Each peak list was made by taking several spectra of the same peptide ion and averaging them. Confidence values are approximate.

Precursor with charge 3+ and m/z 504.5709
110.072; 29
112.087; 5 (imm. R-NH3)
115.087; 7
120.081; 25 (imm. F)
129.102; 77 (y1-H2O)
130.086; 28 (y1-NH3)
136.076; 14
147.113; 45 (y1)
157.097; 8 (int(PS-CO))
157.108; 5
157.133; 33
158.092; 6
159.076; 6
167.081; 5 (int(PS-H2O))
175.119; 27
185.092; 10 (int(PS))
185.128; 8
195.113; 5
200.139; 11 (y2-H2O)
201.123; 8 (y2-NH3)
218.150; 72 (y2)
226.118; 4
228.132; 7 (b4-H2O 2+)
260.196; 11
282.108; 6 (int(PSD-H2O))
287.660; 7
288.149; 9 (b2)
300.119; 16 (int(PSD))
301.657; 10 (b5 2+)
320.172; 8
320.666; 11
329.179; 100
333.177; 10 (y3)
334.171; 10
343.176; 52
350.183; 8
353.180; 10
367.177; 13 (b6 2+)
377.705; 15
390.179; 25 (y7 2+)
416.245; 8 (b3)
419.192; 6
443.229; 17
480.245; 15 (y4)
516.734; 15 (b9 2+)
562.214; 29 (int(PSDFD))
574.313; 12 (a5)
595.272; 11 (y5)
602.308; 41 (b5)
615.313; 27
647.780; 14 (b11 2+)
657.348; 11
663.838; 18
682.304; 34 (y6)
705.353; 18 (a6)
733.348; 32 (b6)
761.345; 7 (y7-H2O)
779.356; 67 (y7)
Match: RMKGEMPSDFDAK
P(correct): 0.99
Close rivals: none close
Elemental formula: C63H102N18O21S2
Theoretical neutral mass: 1510.6908 Da
Bond coverage: 10 of 12
Taxon: Escherichia coli
Stretches of unproven order: R1-M2, G4-E5

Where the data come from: The sample is from Escherichia coli. Ion dissociation was performed by HCD.